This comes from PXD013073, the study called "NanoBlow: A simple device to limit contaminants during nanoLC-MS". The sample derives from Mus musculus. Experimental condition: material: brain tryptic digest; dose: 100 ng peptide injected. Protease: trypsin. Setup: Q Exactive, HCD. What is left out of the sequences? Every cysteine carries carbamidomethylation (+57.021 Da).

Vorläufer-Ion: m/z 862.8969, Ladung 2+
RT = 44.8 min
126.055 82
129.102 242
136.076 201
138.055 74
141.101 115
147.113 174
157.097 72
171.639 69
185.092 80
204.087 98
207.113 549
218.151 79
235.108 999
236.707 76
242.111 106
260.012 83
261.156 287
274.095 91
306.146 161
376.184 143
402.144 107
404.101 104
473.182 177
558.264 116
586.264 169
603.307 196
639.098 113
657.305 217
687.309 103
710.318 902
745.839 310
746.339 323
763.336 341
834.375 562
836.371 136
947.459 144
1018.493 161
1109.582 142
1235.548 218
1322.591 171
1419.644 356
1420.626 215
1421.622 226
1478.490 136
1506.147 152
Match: AYAPSGCAIACGGLDNK
Probability: 99%
Other candidates: none
Bond coverage: 12 of 16 | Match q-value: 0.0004 | Source protein: Guanine nucleotide-binding protein subunit beta-5 (Gnb5, P62881) | Protein positions: 154-170 | Protein's organism: Mus musculus | Peptide ends: one end was not made by the enzyme
Matched peaks:
| m/z | ion |
|---|---|
| 147.113 | y1 |
| 261.156 | y2 |
| 376.184 | y3 |
| 603.307 | y6 |
| 763.336 | y7 |
| 834.375 | y8 |
| 947.459 | y9 |
| 1018.493 | y10 |
| 1235.548 | y12 |
| 1322.591 | y13 |
| 1419.644 | y14 |
| 710.318 | y14 2+ |
| 745.839 | y15 2+ |
| 235.108 | b2 |
| 306.146 | b3 |
| 129.102 | y1-H2O |
| 207.113 | a2 |
| 157.097 | internal PS-CO |
| 185.092 | internal PS |
| 242.111 | internal PSG |
| 402.144 | internal PSGC |
| 473.182 | internal PSGCA |
| 586.264 | internal PSGCAI |
| 136.076 | Imm-Y |
| 746.339 | y15 2+ isotope |